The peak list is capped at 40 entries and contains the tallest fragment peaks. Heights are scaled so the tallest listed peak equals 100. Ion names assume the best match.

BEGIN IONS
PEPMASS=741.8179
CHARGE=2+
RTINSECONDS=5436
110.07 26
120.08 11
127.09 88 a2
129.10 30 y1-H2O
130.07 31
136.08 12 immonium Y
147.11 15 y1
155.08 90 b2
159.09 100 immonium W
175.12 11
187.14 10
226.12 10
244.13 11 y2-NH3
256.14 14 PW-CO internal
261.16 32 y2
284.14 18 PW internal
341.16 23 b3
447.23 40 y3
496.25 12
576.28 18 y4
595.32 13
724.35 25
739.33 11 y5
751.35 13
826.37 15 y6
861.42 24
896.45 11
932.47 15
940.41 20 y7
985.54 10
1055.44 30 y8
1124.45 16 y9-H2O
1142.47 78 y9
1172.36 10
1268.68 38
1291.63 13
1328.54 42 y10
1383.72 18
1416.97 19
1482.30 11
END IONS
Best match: GPWSDNSYEWNK (near certain)
PTMs: none
Elemental formula: C67H87N17O22
Precursor mass error: +0.1 ppm
Share of listed intensity explained: 68%
Species: Rattus norvegicus
Precursor neutral mass: 1481.621 Da
Stretches of unproven order: G1-P2

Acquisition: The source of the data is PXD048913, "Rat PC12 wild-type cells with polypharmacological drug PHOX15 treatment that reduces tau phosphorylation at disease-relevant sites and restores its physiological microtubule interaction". Species of origin: Rattus norvegicus. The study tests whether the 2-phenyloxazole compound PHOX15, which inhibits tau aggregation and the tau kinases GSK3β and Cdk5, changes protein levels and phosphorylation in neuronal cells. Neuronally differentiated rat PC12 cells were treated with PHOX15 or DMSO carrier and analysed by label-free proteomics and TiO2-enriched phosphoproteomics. Protein cleavage by trypsin. MS/MS acquired on Q Exactive.